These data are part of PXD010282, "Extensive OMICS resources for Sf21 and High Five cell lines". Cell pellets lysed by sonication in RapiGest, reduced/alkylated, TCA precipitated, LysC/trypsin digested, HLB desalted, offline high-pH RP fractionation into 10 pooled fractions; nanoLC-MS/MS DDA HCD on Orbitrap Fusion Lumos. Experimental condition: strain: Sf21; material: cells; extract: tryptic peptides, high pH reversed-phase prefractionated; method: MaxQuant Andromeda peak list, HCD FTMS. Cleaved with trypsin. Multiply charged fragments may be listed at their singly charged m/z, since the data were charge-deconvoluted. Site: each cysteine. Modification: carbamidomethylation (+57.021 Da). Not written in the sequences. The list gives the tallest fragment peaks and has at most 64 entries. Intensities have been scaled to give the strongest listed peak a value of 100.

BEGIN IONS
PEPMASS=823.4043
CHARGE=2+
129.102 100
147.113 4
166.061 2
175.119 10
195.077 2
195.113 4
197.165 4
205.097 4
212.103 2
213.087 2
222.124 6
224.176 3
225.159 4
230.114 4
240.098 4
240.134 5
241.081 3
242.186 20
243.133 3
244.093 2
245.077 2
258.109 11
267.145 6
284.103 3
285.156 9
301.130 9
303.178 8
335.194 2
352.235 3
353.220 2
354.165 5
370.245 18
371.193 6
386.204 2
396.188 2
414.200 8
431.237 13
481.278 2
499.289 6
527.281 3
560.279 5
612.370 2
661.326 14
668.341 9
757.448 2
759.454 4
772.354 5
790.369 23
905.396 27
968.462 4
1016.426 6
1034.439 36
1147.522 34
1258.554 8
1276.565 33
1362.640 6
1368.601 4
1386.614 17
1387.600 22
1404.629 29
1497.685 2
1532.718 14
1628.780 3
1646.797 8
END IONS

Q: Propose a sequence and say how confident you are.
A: LKQELEDETEQGAR
Certainty: 99%

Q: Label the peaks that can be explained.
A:
175.119: y1
224.176: b2-H2O
225.159: b2-NH3
230.114: int(QE-CO)
240.098: int(QE-H2O)
242.186: b2
243.133: int(EL)
245.077: int(ED)
258.109: int(QE)
303.178: y3
352.235: b3-H2O
353.220: b3-NH3
370.245: b3
371.193: int(QEL)
386.204: int(KQE)
431.237: y4
481.278: b4-H2O
499.289: b4
560.279: y5
612.370: b5
661.326: y6
772.354: y7-H2O
790.369: y7
905.396: y8
968.462: b8-NH3
1016.426: y9-H2O
1034.439: y9
1147.522: y10
1258.554: y11-H2O
1276.565: y11
1386.614: y12-H2O
1387.600: y12-NH3
1404.629: y12
1532.718: y13

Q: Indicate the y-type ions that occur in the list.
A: y1, y3, y4, y5, y6, y7, y8, y9, y10, y11, y12 and y13.